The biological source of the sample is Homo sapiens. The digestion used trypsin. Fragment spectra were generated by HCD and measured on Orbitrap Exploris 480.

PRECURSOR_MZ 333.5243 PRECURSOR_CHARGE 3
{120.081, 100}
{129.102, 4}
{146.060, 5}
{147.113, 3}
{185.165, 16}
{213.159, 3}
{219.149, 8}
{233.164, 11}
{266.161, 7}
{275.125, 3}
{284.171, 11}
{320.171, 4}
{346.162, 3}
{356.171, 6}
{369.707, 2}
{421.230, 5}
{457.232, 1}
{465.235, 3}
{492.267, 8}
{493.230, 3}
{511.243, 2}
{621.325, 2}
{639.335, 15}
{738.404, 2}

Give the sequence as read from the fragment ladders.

From precursor m/z 333.5243 and charge 3+, the neutral mass comes to 997.551 Da.

y ladder (C-terminus first), start = water + proton (19.018):
y1 147.113: +128.095 = K
y2 284.171: +137.058 = H
y3 421.230: +137.059 = H
y4 492.267: +71.037 = A
y5 639.335: +147.068 = F
y6 738.404: +99.069 = V
Remaining mass between the last y ion and MH+: 260.15 = maybe F + L/I; order not shown

Sequence with mass gaps: (260.15 Da)VFAHHK.

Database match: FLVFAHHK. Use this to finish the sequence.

260.15: FL, 260.152 by calculation
Peptide mass: 997.550 Da (calculated).

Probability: 99%
Peak labels: 120.081 [imm F], 129.102 [y1-H2O], 147.113 [y1], 185.165 [internal-LV-CO], 213.159 [internal-LV], 233.164 [a2], 266.161 [y2-H2O], 275.125 [internal-HH], 284.171 [y2], 320.171 [y5^2], 346.162 [internal-AHH], 356.171 [internal-FAH], 369.707 [y6^2], 421.230 [y3], 492.267 [y4], 493.230 [internal-FAHH], 639.335 [y5], 738.404 [y6]